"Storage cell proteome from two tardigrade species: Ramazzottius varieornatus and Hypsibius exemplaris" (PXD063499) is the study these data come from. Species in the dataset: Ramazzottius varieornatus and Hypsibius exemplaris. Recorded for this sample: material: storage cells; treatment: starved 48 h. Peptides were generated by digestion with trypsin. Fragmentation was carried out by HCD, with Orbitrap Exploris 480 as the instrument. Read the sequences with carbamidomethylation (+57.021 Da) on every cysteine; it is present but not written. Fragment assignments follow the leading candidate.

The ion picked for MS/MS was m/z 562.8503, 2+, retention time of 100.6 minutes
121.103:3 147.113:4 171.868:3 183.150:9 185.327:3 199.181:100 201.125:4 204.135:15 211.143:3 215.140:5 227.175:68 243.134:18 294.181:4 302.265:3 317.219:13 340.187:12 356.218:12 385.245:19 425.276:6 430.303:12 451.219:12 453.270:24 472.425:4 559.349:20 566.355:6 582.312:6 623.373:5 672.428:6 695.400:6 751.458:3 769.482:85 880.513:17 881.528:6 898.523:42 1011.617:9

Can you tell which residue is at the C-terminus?
The residue is lysine (K).

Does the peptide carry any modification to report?
No modifications to list.

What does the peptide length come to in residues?
10 residues long.

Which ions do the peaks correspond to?
147.113 y1 +K, 204.135 y2 +G, 317.219 y3 +L, 430.303 y4 +L, 559.349 y5 +E, 672.428 y6 +I, 769.482 y7 +P, 385.245 y7 2+, 898.523 y8 +E, 1011.617 y9 +L, 227.175 b2 +LL, 356.218 b3 +E, 453.270 b4 +P, 566.355 b5 +I, 695.400 b6 +E, 880.513 y8-H2O, 199.181 a2, 425.276 a4, 183.150 internal PI-CO, 211.143 internal PI, 215.140 internal LE-CO, 243.134 internal LE, 340.187 internal LEP, 623.373 internal PIELLG

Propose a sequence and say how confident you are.
LLEPIELLGK
Assignment confidence: 99%
Could also be: none close

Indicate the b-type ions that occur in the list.
b2, b3, b4, b5 and b6.